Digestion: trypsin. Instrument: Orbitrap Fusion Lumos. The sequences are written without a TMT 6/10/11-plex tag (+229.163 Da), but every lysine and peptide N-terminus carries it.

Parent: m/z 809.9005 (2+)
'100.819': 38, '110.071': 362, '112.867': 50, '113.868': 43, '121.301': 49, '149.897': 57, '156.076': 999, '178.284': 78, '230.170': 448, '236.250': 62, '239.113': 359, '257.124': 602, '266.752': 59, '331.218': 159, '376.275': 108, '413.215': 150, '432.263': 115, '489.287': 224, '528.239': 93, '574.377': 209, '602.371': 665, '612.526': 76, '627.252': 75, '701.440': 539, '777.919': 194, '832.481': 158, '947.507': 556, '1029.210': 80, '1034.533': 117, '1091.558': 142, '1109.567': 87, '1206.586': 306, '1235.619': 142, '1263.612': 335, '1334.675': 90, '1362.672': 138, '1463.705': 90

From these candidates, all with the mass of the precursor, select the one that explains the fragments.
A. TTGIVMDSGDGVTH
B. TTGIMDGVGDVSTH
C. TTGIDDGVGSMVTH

Select A (TTGIVMDSGDGVTH). Looking at matched b and y ions, we get 17 for A, 8 for B and 9 for C.

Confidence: 99%
Fragment matches: 110.071: imm H | 156.076: y1 | 230.170: intact tag | 239.113: y2-18 | 257.124: y2 | 331.218: b1 | 413.215: y4 | 432.263: b2 | 489.287: b3 | 528.239: y5 | 574.377: a4 | 602.371: b4 | 701.440: b5 | 832.481: b6 | 947.507: b7 | 1034.533: b8 | 1091.558: b9 | 1206.586: b10 | 1235.619: a11 | 1263.612: b11 | 1334.675: a12 | 1362.672: b12 | 1463.705: b13